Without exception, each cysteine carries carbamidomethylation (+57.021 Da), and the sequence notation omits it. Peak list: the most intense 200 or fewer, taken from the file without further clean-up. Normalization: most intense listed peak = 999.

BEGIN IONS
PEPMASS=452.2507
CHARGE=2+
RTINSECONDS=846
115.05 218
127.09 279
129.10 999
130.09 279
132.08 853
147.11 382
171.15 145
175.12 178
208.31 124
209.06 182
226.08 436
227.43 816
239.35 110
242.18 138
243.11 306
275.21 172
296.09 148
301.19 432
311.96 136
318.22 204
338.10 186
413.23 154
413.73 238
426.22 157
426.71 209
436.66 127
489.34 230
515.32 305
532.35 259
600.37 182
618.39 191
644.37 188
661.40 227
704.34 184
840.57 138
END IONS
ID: NQETIK(carb)K
P(correct): 0.85
Mass error: +5.2 ppm | Cleavages seen: 4 of 6 | From protein: ATP-dependent RNA helicase DDX50 (DDX50, Q9BQ39) | Organism: Homo sapiens
Ions assigned: 129.10 = y1-H2O, 130.09 = y1-NH3, 147.11 = y1, 226.08 = b2-NH3, 243.11 = b2, 301.19 = y2-NH3, 318.22 = y2, 515.32 = y4-NH3, 532.35 = y4, 644.37 = y5-NH3, 661.40 = y5

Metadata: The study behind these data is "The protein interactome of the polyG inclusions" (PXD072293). Origin (species): Homo sapiens. Digestion of the proteins employed trypsin. Which instrument and fragmentation? timsTOF Pro and HCD.